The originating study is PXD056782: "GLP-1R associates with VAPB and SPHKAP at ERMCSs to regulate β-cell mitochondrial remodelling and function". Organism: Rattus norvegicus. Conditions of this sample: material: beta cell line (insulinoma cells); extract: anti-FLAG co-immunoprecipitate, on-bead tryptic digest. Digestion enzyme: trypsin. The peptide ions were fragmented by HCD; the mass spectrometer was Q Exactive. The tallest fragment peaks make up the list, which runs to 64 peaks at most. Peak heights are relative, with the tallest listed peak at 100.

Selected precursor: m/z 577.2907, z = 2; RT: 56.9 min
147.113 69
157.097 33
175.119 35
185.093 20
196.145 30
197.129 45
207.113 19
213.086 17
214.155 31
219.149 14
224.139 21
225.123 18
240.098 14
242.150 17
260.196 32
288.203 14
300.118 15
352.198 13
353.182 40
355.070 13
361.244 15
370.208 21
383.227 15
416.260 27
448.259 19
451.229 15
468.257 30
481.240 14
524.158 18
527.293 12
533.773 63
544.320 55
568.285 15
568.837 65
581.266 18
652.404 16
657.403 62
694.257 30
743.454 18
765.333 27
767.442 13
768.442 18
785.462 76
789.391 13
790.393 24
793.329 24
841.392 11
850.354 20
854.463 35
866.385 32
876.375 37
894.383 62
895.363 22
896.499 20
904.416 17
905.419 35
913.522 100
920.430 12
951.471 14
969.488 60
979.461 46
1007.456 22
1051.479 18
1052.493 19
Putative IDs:
- SPDSDVAVTLK and a sodium ion in place of a proton (+21.982 Da), position not fixed by the fragments - good
Measured neutral mass: 1152.567 Da
Peaks accounted for:
| m/z | ion |
|---|---|
| 147.11 | y1 |
| 533.77 | y10 2+ |
| 894.38 | b9 |
| 969.49 | y9 |
| 876.38 | b9-H2O |
| 854.46 | y8 |
| 157.10 | a2 |
| 866.39 | a9 |
| 260.20 | y2 |
| 694.26 | b7 |
| 765.33 | a8 |
| 793.33 | b8 |
| 1007.46 | b10 |
| 185.09 | b2 |
| 524.16 | b5 |
| 361.24 | y3 |
| 300.12 | b3 |
| 568.29 | precursor-H2O 2+ |
| 951.47 | y9-H2O |